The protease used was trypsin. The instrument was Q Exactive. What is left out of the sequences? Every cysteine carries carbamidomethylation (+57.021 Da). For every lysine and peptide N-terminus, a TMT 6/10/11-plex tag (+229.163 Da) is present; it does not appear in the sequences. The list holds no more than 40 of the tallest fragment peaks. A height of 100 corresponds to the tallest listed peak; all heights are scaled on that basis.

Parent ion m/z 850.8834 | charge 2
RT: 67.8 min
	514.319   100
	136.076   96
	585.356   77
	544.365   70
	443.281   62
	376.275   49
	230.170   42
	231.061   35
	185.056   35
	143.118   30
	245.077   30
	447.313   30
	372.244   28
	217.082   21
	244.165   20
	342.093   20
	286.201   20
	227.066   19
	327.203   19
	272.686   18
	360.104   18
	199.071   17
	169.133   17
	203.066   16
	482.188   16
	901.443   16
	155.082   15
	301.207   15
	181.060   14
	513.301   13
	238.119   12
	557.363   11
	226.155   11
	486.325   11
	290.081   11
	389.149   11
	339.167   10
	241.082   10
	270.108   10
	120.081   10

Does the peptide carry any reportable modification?
Affirmative: phosphorylation on T8, phosphorylation on T9 and oxidation on M10.

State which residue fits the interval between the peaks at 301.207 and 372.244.
Delta = 71.037; match: alanine (A) (residue mass 71.037).

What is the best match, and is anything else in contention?
AAAAAACT(ph)T(ph)M(ox)K
Probability correct: 99%

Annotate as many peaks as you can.
230.17 → whole tag
301.21 → b1
372.24 → b2
376.28 → y1
443.28 → b3
486.33 → a4
514.32 → b4
557.36 → a5
585.36 → b5

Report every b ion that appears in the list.
b1, b2, b3, b4 and b5.

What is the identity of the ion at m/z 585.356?
The ion b5 accounts for m/z 585.356: the first 5 residues (AAAAA), charge 1+.

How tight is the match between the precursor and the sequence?
Error in ppm: +2.4 (calculated m/z 850.8813).